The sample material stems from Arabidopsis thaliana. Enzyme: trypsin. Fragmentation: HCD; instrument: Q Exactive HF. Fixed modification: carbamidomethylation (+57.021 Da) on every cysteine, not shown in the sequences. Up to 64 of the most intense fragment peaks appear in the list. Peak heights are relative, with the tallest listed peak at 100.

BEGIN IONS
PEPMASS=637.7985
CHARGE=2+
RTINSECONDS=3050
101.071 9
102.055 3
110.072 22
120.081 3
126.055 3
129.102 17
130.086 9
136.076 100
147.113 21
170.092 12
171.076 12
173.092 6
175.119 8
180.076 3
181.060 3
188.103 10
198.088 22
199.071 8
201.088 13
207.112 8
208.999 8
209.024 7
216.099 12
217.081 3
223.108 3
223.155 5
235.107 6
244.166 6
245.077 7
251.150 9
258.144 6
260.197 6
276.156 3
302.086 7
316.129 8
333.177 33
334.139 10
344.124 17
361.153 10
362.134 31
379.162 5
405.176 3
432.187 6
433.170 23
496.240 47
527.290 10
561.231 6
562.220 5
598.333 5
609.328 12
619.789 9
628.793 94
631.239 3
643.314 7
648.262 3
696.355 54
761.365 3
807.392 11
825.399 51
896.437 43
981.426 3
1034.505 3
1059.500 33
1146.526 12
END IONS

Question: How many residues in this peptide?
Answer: It contains 11 residues.

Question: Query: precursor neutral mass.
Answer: It is 1273.582 Da, since (m/z − 1.00728) × 2 gives that value.

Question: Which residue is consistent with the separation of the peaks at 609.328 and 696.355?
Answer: The gap amounts to 87.027; the matching residue is serine (S) at residue mass 87.032.

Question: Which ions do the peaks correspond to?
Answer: {"y1 +K": 147.113, "y2 +E": 276.156, "y3 +G": 333.177, "y4 +Y": 496.240, "y5 +I": 609.328, "y6 +S": 696.355, "y7 +E": 825.399, "y8 +A": 896.437, "y9 +Y": 1059.500, "y10 +S": 1146.526, "b2 +QS": 216.099, "b3 +Y": 379.162, "y1-H2O": 129.102, "y1-NH3": 130.086, "y2-H2O": 258.144, "y7-H2O": 807.392, "b2-H2O": 198.088, "b2-NH3": 199.071, "b3-H2O": 361.153, "b3-NH3": 362.134, "b4-H2O": 432.187, "b4-NH3": 433.170, "b5-H2O": 561.231, "b5-NH3": 562.220, "b6-H2O": 648.262, "b9-H2O": 981.426, "a1": 101.071, "a2": 188.103, "parent-H2O++": 628.793, "internal AE-CO": 173.092, "internal AE": 201.088, "internal YA-CO": 207.112, "internal ES": 217.081, "internal YA": 235.107, "immonium E": 102.055, "immonium Y": 136.076}

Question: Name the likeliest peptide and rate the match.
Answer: QSYAESIYGEK
Reliability: almost certain, 99%
Alternative assignments: none found

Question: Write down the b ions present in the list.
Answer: b2 and b3.

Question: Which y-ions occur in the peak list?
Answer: y1, y2, y3, y4, y5, y6, y7, y8, y9 and y10.

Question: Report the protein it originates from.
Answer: GDSL esterase/lipase At5g62930 (At5g62930, Q9FM04), residues 128 to 138 (not unique: other genes encoding it, 3).

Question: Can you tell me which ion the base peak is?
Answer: Ion: immonium Y. m/z: 136.076. Corresponds to the immonium ion of tyrosine.